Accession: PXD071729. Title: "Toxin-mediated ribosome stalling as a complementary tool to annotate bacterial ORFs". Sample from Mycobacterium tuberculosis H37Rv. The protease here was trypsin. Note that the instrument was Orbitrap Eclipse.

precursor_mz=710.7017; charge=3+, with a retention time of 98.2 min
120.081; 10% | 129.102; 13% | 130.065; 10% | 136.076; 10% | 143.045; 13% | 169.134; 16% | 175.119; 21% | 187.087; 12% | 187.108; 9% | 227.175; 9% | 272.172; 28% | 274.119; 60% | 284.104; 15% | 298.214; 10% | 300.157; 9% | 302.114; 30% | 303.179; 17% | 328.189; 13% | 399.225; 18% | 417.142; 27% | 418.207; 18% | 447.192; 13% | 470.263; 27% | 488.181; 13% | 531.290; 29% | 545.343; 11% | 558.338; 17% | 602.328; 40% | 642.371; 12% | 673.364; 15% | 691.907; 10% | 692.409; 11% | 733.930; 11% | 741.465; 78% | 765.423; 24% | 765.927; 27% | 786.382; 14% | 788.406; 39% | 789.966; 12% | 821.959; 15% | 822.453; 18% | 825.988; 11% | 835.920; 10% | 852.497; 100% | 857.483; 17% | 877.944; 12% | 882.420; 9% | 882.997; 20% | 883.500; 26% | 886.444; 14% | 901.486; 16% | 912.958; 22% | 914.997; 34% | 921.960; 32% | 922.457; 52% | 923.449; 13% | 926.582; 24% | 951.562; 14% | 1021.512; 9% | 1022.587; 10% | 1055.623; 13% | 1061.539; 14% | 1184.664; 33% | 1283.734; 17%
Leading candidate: DWDALM[Oxidation]VVEEGKPVGVITR
Confidence in the match: very high
Modifications: oxidation on M6
Elemental formula: C94H152N24O30S
Calculated mass: 2129.0827 Da
Mass error: +0.3 ppm
Share of listed intensity explained: 45%
Bonds covered: 12 of 18
Stretches of unproven order: D1-W2, G11-K12, P13-V14, G15-T18
Ion assignments: y1 175.119, a2 274.119, b2-H2O 284.104, int(DAL) 300.157, b2 302.114, b3 417.142, int(DALM[Oxidation]) 447.192, b4 488.181, y5 545.343, y12^2 642.371, y13^2 691.907, y13^2 isotope 692.409, y7 741.465, y14^2 765.423, y14^2 isotope 765.927, y15-CH4SO^2 789.966, y15^2 821.959, y15^2 isotope 822.453, y16^2 857.483, y17-CH4SO^2 882.997, y17-CH4SO^2 isotope 883.500, y17^2 914.997, y9 926.582, y10 1055.623, y11 1184.664, y12 1283.734
Looks chimeric with: DVLAAVPGLPVVDR/2 at m/z 710.91, with b3 328.189, b4 399.225, b5 470.263, y8 852.497, y9 951.562